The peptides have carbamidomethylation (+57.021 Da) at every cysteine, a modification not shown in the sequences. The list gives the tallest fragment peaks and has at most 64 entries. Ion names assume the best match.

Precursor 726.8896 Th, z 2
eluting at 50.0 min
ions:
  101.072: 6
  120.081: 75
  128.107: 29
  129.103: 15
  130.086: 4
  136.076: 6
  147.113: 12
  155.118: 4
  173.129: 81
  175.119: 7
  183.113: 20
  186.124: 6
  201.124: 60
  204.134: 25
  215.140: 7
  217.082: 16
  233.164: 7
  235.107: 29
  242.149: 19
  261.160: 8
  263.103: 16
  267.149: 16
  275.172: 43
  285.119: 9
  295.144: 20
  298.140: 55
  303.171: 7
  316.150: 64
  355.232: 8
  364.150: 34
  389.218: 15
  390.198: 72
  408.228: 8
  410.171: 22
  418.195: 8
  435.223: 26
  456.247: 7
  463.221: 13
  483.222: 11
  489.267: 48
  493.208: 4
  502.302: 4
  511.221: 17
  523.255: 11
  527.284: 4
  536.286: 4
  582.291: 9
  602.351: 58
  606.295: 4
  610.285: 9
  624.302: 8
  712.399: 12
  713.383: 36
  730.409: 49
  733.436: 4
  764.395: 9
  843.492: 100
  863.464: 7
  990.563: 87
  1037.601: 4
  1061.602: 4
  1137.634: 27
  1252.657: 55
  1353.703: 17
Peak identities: 147.11: y1 | 204.13: y2 | 275.17: y3 | 390.20: y4 | 489.27: y5 | 602.35: y6 | 730.41: y7 | 843.49: y8 | 990.56: y9 | 1137.63: y10 | 1252.66: y11 | 1353.70: y12 | 201.12: b2 | 316.15: b3 | 463.22: b4 | 610.29: b5 | 129.10: y1-H2O | 130.09: y1-NH3 | 186.12: y2-H2O | 712.40: y7-H2O | 713.38: y7-NH3 | 183.11: b2-H2O | 298.14: b3-H2O | 173.13: a2 | 435.22: a4 | 582.29: a5 | 217.08: int(TD) | 233.16: int(FL-CO) | 235.11: int(DF-CO) | 242.15: int(LQ) | 261.16: int(FL) | 263.10: int(DF) | 267.15: int(FF-CO) | 295.14: int(FF) | 355.23: int(LQL) | 364.15: int(TDF) | 389.22: int(FLQ) | 408.23: int(FFL) | 410.17: int(DFF) | 456.25: int(QLVD) | 502.30: int(FLQL) | 511.22: int(TDFF) | 523.26: int(DFFL) | 536.29: int(FFLQ) | 101.07: Imm-Q | 120.08: Imm-F
Top candidate: VTDFFLQLVDAGK
Confidence: 99%
Calculated monoisotopic mass: 1451.7660 Da | Mass error: -1.0 ppm | Cleavages seen: 12 of 12 | Source protein: Leucine-rich PPR motif-containing protein, mitochondrial (LRPPRC, P42704) | Location: 1254-1266 | Taxon: Homo sapiens | Order not fixed by the main ion series: none

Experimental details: The sample was prepared from Homo sapiens. Recorded for this sample: run type: fraction series; strain: Hep3B; material: cells; health: hepatocellular carcinoma; method: Q Exactive, data-dependent LC-MS/MS; fraction: fraction 18. Which fragmentation method? HCD.